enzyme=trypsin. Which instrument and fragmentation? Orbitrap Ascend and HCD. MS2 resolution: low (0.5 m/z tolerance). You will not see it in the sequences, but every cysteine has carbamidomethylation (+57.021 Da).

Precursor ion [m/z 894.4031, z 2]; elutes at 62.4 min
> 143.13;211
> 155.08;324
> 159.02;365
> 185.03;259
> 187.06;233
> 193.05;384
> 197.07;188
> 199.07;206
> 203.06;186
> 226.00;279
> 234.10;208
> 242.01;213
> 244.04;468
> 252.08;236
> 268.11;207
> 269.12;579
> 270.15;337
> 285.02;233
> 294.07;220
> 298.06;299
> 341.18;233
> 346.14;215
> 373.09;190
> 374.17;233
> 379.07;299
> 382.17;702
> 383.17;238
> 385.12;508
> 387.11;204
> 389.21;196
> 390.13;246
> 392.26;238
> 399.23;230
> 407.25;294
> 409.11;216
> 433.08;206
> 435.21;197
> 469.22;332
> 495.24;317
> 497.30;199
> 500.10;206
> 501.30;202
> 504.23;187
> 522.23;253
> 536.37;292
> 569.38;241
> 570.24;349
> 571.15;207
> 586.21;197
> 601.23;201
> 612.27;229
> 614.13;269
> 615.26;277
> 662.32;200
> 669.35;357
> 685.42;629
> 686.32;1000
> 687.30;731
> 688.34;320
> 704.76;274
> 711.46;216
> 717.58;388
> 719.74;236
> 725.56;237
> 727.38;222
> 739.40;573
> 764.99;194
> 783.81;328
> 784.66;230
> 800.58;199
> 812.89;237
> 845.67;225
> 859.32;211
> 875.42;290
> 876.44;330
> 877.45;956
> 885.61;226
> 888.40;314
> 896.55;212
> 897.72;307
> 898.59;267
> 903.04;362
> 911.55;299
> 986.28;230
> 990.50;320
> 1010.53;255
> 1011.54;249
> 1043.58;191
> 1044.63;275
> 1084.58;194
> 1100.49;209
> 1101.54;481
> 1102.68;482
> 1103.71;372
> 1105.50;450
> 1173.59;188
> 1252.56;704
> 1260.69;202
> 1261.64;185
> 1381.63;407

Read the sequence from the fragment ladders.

The precursor at m/z 894.4031 with charge 2+ has a neutral mass of 1786.792 Da.

Series: y; read from: C-terminus; start: water plus a proton (19.018):
y? 155.08: +136.06 = an unresolved gap
y? 382.17: +227.09 = a gap that could be A + R, or K/Q + V, or L/I + N
y? 469.22: +87.05 = S
y? 570.24: +101.02 = T
y? 877.45: +307.21 = a gap that could be C(+57.02) + F, or C(+57.02) + M(+15.99)
y? 990.50: +113.05 = L/I
y? 1105.50: +115.00 = D
y? 1252.56: +147.06 = F
y? 1381.63: +129.07 = E
Step from the last y ion to MH+: 406.17 = an unresolved gap

The b series is read from the N-terminus and starts from a proton (1.007):
b? 187.06: +186.05 = a gap that could be W, or A + D, or E + G, or S + V
b? 244.04: +56.98 = G
b? 407.25: +163.21 = Y

These singly charged ions give only part of the sequence: {186.05}GYEFDL{307.21}TS{227.09}{136.06}. Mass does not tell L from I, so L stands for either.

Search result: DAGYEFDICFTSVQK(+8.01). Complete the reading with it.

DA accounts for the 186.05 gap (calc. 186.064).
C(+57.02)F accounts for the 307.21 gap (calc. 307.099).
VQ accounts for the 227.09 gap (calc. 227.127).
K(+8.01) accounts for the 136.06 gap (calc. 136.109).
Peptide mass: 1786.796 Da (calculated).

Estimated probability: 99%
Peak identities:
- y1, 155.08
- y3, 382.17
- y4, 469.22
- y5, 570.24
- y7, 877.45
- y8, 990.50
- y9, 1105.50
- y10, 1252.56
- y11, 1381.63
- b2, 187.06
- b3, 244.04
- b4, 407.25
- b3-H2O, 226.00
- a2, 159.02
- a4, 379.07
- prec-H2O++, 885.61
- y3 13C, 383.17